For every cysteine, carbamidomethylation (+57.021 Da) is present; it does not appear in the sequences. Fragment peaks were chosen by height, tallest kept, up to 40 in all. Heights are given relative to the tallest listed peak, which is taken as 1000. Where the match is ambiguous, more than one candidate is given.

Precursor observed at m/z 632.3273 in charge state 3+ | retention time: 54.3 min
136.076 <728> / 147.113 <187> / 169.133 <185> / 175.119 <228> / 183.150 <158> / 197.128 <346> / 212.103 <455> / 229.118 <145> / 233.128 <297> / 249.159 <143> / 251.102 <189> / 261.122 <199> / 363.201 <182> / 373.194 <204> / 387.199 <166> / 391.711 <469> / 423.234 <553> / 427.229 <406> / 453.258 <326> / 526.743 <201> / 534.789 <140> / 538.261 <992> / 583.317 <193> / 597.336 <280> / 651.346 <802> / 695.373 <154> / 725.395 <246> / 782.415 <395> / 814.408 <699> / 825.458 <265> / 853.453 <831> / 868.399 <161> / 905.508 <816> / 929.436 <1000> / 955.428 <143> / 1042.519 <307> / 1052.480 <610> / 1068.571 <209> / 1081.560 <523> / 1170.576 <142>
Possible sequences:
- TERPIQGALDYIDFTR (prob. 99%)
Molecular formula: C84H131N23O27
Calculated monoisotopic mass: 1893.9585 Da
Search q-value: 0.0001
Source protein: Spectrin alpha chain (PSYICH_LOCUS6512, A0A9P0G8J2)
Taxon: Psylliodes chrysocephalus
Order not shown by the fragments: T1-R3, P4-I5, F14-T15
Assigned peaks:
mz,ion
175.119,y1 +R
423.234,y3 +FT
538.261,y4 +D
651.346,y5 +I
814.408,y6 +Y
929.436,y7 +D
1042.519,y8 +L
1170.576,y10 +GA
387.199,b3 +TER
597.336,b5 +PI
725.395,b6 +Q
363.201,b6 2+
782.415,b7 +G
391.711,b7 2+
853.453,b8 +A
427.229,b8 2+
1081.560,b10 +LD
261.122,y4-NH3 2+
825.458,a8
229.118,int(LD)
136.076,Imm-Y

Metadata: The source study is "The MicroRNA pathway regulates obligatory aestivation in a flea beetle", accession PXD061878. This one is from Psylliodes chrysocephalus. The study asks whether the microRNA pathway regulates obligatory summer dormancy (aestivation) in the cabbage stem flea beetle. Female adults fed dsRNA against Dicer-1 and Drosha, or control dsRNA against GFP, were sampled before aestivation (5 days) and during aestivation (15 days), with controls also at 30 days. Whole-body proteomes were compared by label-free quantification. Digestion enzyme: trypsin. Measured on Q Exactive (HCD).